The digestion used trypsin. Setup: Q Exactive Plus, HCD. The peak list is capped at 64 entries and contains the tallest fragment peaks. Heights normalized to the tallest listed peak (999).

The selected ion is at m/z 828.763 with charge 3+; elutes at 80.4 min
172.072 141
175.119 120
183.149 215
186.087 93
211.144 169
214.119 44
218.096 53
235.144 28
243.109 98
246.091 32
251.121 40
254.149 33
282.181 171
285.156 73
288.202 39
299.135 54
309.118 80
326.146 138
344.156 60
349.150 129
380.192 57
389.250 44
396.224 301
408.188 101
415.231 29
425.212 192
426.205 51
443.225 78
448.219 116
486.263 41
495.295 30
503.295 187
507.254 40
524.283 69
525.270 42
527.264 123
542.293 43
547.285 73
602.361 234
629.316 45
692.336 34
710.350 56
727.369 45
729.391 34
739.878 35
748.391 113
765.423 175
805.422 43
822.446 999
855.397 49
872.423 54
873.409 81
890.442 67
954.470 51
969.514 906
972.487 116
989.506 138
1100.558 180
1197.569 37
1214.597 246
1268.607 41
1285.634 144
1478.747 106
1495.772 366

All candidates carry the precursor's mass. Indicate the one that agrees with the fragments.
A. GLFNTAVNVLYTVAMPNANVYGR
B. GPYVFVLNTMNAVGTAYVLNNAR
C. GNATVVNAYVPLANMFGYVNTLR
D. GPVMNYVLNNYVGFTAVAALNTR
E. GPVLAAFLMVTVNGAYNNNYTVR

GNATVVNAYVPLANMFGYVNTLR, candidate C.

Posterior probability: 99%
Peak identities:
822.45: y7
969.51: y8
1495.77: y13
396.22: int(PLAN)
1214.60: y10
602.36: y5
183.15: int(PL-CO)
425.21: b5-H2O
503.30: y4
1100.56: y9
765.42: y6
282.18: int(PLA)
211.14: int(PL)
1285.63: y11
172.07: b2
326.15: b4-H2O
989.51: b10
349.15: int(NAY)
527.26: int(PLANM)
175.12: y1
972.49: b10-NH3
448.22: int(VNAY)
748.39: y13++
1478.75: y13-NH3
243.11: b3
186.09: int(NA)
873.41: b9-NH3
443.23: b5
285.16: int(VNA)
524.28: b6-H2O
890.44: b9
344.16: b4
710.35: b8-NH3
872.42: b9-H2O
218.10: int(NM-CO)
727.37: b8
389.25: y3
214.12: int(VN)
805.42: y7-NH3
542.29: b6
525.27: b6-NH3
486.26: y4-NH3
1268.61: y11-NH3
288.20: y2
1197.57: y10-NH3
739.88: y13-NH3++
246.09: int(NM)
415.23: a5